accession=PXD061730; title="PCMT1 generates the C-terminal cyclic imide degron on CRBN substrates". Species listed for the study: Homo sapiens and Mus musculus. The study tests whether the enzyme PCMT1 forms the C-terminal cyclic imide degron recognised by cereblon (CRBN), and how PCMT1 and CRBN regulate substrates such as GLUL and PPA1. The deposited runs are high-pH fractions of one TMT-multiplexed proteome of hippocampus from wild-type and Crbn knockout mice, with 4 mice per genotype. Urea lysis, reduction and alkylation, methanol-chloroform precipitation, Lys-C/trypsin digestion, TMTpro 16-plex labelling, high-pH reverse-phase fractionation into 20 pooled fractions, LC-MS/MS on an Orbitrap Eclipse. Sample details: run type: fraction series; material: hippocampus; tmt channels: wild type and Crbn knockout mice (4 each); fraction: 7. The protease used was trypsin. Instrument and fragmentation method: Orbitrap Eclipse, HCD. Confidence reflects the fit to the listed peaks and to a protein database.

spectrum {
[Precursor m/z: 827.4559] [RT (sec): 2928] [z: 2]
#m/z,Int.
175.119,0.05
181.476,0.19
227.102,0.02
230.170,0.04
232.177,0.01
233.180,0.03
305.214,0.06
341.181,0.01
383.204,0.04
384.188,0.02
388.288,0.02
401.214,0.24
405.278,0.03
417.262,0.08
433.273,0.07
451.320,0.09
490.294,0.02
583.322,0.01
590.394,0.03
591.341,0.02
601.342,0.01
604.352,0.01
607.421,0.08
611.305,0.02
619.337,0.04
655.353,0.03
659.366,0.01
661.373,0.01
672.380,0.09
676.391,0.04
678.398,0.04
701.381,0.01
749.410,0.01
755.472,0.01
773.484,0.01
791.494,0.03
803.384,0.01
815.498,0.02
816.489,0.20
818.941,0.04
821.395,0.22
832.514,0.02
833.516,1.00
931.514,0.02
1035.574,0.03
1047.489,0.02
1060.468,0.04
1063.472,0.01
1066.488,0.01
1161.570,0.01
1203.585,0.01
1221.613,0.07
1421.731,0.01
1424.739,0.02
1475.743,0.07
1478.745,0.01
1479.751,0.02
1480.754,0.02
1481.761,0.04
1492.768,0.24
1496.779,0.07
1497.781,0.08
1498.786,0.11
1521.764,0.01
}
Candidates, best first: {"[+304.2071]-QGESDPERK[+304.2071]": 0.99}
Modifications: a TMTpro tag on the N-terminus and a TMTpro tag on K9
Chemical formula: C57[13C]14H118N16[15N]4O24
Precursor mass error: -0.4 ppm
Share of listed intensity explained: 54%
Annotated peaks: 227.102 int PE, 305.214 cleaved tag, 383.204 int PER, 405.278 a1, 417.262 y4^2, 433.273 b1, 451.320 y1, 490.294 b2, 590.394 y2-17, 591.341 a3, 607.421 y2, 619.337 b3, 803.384 b5-18, 815.498 y4-18, 816.489 y4-17, 818.941 p-17^2, 821.395 b5, 833.516 y4, 931.514 y5-17, 1035.574 y6, 1047.489 b7, 1203.585 b8